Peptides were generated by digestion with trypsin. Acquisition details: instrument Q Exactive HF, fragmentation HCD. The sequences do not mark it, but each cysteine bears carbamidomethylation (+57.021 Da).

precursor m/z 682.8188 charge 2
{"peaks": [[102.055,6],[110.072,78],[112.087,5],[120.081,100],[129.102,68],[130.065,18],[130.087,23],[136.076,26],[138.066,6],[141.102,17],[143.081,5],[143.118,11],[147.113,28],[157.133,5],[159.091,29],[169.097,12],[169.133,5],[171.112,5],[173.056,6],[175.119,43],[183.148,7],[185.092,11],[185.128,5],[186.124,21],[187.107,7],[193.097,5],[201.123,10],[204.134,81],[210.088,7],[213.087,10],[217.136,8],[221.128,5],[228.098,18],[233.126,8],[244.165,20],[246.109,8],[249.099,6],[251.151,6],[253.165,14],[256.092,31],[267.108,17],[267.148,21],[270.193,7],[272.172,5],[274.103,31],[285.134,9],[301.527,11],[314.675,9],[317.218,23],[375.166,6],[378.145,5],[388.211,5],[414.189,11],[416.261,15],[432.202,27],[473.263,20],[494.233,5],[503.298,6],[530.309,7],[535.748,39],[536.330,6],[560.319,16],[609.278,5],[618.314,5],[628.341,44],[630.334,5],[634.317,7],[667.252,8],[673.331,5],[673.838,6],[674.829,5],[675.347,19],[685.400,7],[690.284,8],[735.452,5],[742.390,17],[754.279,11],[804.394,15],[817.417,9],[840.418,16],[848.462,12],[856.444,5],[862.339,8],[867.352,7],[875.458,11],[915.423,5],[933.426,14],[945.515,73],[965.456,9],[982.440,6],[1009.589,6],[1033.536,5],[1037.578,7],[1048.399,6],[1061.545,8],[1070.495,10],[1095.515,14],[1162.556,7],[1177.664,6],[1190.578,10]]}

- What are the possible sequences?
  FFHEEDGWIGK 99%

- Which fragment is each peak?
  E immonium 102.055
H immonium 110.072
F immonium 120.081
y1-H2O 129.102
y1-NH3 130.087
y1 147.113
W immonium 159.091
y2-H2O 186.124
y2-NH3 187.107
y2 204.134
a2 267.148
y3 317.218
b3-H2O 414.189
b3 432.202
y4 503.298
y9(2+) 535.748
y5 560.319
y10(2+) 609.278
y6 675.347
b5 690.284
y7 804.394
b7 862.339
y8-H2O 915.423
y8 933.426
b8 1048.399
y9 1070.495

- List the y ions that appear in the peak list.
  y1, y2, y3, y4, y5, y6, y7, y8, y9 and y10.

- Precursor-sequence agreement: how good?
  theoretical_mz=682.8171; error=+2.5 ppm.